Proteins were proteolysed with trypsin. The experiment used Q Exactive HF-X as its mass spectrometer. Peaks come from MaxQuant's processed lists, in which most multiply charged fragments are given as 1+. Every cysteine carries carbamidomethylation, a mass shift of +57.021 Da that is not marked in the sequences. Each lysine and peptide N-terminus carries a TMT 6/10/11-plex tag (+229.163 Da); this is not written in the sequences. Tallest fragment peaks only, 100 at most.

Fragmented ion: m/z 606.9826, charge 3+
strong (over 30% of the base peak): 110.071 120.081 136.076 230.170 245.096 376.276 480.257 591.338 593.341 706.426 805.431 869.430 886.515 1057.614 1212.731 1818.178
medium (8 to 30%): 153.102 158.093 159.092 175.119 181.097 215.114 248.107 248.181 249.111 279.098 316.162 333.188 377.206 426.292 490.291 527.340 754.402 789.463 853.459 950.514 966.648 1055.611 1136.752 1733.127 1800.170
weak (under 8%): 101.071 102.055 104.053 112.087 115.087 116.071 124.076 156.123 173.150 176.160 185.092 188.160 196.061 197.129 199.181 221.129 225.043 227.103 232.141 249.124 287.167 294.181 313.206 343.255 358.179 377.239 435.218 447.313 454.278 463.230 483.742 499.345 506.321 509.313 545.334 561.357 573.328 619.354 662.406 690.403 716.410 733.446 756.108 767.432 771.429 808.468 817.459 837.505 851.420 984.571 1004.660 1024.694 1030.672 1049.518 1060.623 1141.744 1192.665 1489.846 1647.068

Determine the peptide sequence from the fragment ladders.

A precursor at m/z 606.9826 with charge 3+ means a neutral mass of 1817.926 Da.

y series, read from the C-terminus, starting from water plus a proton (19.018):
y1 175.119: +156.101 = R
y2 232.141: +57.022 = G
y3 333.188: +101.047 = T
y4 480.257: +147.069 = F
y5 593.341: +113.084 = L/I
y6 706.426: +113.085 = L/I
y7 853.459: +147.033 = M(+15.99)
y8 950.514: +97.055 = P
Mass difference, last y ion to MH+: 868.42 = residues left unassigned

b ladder from the N-terminus, baseline proton = 1.007:
b1 377.206: +376.199 = M(+15.99) with the terminal +229.16
b2 490.291: +113.085 = L/I
b3 591.338: +101.047 = T
b4 754.402: +163.064 = Y
b5 869.430: +115.028 = D

The match is M[Oxidation]LTYDPM[Oxidation]LLFTGR (calculated mass 1817.926 Da). The masses do not tell L from I, so that choice is not read from the ladders.

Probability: 0.99
Marked peaks: 805.431 -> b5-CH4SO, 230.170 -> tag ion, 706.426 -> y6, 869.430 -> b5, 593.341 -> y5, 480.257 -> y4, 136.076 -> Imm-Y, 591.338 -> b3, 120.081 -> Imm-F, 886.515 -> y8-CH4SO, 175.119 -> y1, 789.463 -> y7-CH4SO, 527.340 -> b3-CH4SO, 333.188 -> y3, 377.206 -> b1, 158.093 -> y1-NH3, 490.291 -> b2, 316.162 -> y3-NH3, 950.514 -> y8, 754.402 -> b4, 426.292 -> b2-CH4SO, 215.114 -> y2-NH3, 853.459 -> y7, 232.141 -> y2, 573.328 -> b3-H2O, 851.420 -> b5-H2O, 358.179 -> int(PM[Oxidation]L), 690.403 -> b4-CH4SO, 463.230 -> y4-NH3, 112.087 -> Imm-R-NH3, 104.053 -> Imm-M, 1049.518 -> b7-CH4SO